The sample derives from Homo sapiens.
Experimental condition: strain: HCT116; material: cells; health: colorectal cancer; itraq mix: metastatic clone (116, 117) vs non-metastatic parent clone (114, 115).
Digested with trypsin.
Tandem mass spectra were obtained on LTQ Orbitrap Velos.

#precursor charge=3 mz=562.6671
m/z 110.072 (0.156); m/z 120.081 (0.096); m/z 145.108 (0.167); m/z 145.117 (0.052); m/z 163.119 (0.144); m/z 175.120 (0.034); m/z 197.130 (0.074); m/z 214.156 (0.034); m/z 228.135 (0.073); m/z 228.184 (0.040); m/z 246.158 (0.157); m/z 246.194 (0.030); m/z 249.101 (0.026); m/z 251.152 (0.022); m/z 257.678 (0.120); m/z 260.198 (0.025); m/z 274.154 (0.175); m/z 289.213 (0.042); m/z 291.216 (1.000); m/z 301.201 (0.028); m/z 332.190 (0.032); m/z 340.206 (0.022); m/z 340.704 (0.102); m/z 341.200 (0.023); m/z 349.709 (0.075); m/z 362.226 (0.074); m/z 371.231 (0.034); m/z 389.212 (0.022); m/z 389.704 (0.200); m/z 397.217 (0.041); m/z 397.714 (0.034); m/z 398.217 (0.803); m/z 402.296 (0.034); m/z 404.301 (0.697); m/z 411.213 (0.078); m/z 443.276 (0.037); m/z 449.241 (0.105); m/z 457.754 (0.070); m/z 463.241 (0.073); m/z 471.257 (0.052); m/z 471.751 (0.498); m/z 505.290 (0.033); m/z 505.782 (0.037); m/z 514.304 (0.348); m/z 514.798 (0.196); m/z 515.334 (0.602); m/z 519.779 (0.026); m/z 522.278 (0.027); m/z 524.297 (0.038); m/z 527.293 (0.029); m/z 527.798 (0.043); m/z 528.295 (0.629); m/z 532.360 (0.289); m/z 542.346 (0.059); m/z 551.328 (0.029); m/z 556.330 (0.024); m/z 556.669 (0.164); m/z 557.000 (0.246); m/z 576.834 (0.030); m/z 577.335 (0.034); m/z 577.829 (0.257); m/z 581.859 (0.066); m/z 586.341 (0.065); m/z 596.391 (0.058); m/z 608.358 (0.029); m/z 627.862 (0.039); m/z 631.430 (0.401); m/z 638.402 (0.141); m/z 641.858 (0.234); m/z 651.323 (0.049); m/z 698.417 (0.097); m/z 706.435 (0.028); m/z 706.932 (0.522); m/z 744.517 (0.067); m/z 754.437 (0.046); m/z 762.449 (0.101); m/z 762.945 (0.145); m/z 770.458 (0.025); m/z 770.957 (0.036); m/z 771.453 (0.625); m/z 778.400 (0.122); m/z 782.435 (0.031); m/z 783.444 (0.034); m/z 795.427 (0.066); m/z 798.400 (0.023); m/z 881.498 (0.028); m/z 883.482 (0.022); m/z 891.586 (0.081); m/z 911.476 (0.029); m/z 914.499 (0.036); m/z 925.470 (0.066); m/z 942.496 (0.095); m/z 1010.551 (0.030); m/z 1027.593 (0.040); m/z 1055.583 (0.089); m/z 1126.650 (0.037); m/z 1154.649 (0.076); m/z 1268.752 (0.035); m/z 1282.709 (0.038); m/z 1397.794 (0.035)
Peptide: [iTRAQ4plex]-EHLRDFLVQIK[iTRAQ4plex] (almost certain, 99%)
PTMs: an iTRAQ 4-plex tag on the N-terminus and an iTRAQ 4-plex tag on K11 | Mass error: -4.3 ppm | Matched intensity: 70% | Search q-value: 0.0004 | Protein's organism: Homo sapiens | Order not shown by the fragments: none
Peak identities:
mz,ion
110.072,imm(H)
120.081,imm(F)
145.108,cleaved tag
228.135,int. VQ
246.158,a1
251.152,int. HL
274.154,b1
291.216,y1
332.190,b4-NH3²⁺
340.704,b4²⁺
341.200,b4²⁺ iso1
389.212,b5-H2O²⁺
389.704,b5-NH3²⁺
398.217,b5²⁺
404.301,y2
411.213,b2
463.241,b6-NH3²⁺
471.751,b6²⁺
515.334,y3-NH3
519.779,b7-NH3²⁺
522.278,int. HLRD
524.297,b3
528.295,b7²⁺
532.360,y3
556.669,p-H2O³⁺
557.000,p-NH3³⁺
577.829,b8²⁺
581.859,y8²⁺
631.430,y4
638.402,y9²⁺
641.858,b9²⁺
706.932,y10²⁺
744.517,y5
778.400,b5-NH3
795.427,b5
891.586,y6
914.499,a6
925.470,b6-NH3
942.496,b6
1027.593,a7
1055.583,b7
1126.650,a8
1154.649,b8
1282.709,b9